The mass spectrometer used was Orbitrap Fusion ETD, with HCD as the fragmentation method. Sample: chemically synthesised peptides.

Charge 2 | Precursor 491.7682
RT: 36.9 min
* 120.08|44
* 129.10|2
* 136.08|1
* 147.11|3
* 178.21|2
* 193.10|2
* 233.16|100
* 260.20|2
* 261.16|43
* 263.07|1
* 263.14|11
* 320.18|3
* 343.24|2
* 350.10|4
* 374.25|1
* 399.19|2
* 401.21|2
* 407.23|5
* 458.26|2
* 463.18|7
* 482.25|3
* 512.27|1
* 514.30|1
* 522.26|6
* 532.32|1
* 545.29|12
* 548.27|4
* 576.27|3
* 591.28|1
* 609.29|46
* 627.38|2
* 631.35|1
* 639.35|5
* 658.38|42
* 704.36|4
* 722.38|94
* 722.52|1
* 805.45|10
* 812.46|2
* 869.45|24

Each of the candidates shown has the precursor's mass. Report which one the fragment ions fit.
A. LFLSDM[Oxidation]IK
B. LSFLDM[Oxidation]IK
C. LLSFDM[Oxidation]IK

Selected: A, LFLSDM[Oxidation]IK.

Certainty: high, 99%
Marked peaks: a2 233.16, y6 722.38, y5 609.29, imm. F 120.08, b2 261.16, y6-CH4SO 658.38, y7 869.45, y5-CH4SO 545.29, y7-CH4SO 805.45, LSDM[Oxidation] internal 463.18, y4 522.26, y3 407.23, SDM[Oxidation] internal 350.10, y6-H2O 704.36, y1 147.11, y2 260.20, y1-H2O 129.10, y3-CH4SO 343.24, y4-CH4SO 458.26, y5-H2O 591.28, b3 374.25, DM[Oxidation] internal 263.07